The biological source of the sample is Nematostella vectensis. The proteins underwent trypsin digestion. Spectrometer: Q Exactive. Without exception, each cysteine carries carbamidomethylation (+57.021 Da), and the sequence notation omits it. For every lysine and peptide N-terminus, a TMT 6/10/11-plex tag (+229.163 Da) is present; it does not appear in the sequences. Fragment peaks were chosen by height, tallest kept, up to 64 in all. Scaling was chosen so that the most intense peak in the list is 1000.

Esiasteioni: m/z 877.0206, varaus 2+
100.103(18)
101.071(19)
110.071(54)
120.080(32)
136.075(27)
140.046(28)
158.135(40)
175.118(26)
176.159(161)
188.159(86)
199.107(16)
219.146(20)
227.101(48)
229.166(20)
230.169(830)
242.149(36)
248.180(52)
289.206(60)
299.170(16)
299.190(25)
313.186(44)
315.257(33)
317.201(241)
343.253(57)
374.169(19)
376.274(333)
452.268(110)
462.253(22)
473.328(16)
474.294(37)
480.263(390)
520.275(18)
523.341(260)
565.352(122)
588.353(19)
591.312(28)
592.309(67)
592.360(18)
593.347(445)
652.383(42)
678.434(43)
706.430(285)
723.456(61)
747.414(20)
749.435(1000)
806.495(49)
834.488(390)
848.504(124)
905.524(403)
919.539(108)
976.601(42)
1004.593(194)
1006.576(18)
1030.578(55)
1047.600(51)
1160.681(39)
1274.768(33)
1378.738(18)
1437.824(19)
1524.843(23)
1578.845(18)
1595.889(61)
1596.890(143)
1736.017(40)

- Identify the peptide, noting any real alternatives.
    SYLLQAVPEFK (0.99)

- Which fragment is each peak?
  101.071 = imm Q, 120.080 = imm F, 136.075 = imm Y, 199.107 = internal-PE-CO, 227.101 = internal-PE, 230.169 = intact tag, 242.149 = internal-LQ, 289.206 = a1, 299.170 = internal-QAV, 313.186 = internal-LQA, 317.201 = b1, 374.169 = internal-PEF, 376.274 = y1, 452.268 = a2, 462.253 = b2-H2O, 480.263 = b2, 523.341 = y2, 565.352 = a3, 593.347 = b3, 652.383 = y3, 678.434 = a4, 706.430 = b4, 749.435 = y4, 806.495 = a5, 834.488 = b5, 848.504 = y5, 905.524 = b6, 919.539 = y6, 976.601 = a7, 1004.593 = b7, 1030.578 = y7-NH3, 1047.600 = y7, 1160.681 = y8

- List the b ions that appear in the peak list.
  b1, b2, b3, b4, b5, b6 and b7.

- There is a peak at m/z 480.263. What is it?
  Ion: b2. m/z: 480.263. Corresponds to the first 2 residues (SY), charge 1+.

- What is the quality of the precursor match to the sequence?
  The m/z should be 877.0187 in theory, so the error is +2.2 ppm.

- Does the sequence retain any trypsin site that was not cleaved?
  The peptide contains none.